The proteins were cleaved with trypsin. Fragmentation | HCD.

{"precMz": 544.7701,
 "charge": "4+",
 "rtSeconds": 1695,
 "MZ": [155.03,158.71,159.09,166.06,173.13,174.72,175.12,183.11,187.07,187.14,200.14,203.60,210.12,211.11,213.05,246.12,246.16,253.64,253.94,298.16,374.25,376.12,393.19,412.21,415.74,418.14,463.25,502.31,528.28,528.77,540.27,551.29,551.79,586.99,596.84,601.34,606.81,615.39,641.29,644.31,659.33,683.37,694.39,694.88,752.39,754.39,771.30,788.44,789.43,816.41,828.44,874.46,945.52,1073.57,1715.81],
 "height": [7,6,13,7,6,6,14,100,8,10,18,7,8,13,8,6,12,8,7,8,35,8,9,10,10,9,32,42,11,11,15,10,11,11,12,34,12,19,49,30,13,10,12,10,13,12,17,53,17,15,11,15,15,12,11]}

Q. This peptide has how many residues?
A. Residue count: 18.

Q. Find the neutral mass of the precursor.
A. Neutral mass: 2175.051 Da; formula: (m/z − 1.00728) × 4.

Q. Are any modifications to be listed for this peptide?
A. No modification to report.

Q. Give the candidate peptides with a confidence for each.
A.
1. QVEGMEDWKQDSQLQKAR (90%)

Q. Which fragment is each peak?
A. W immonium (159.09); y1 (175.12); EG internal (187.07); a2 (200.14); b2-H2O (210.12); b2-NH3 (211.11); y2 (246.16); y3 (374.25); MED internal (376.12); y7++ (415.74); y11+++ (463.25); y4 (502.31); y9-H2O++ (528.28); y9-NH3++ (528.77); precursor-H2O++++ (540.27); y10++ (601.34); y5 (615.39); b16+++ (644.31); b7-H2O (771.30); y13++ (816.41); y8 (945.52); y9 (1073.57)

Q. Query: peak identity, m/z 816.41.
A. The m/z 816.41 peak is y13++, meaning the last 13 residues (EDWKQDSQLQKAR), charge 2+.

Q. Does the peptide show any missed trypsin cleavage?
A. Cleavage was missed after K9 and K16, for a total of 2.

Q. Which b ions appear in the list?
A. b16.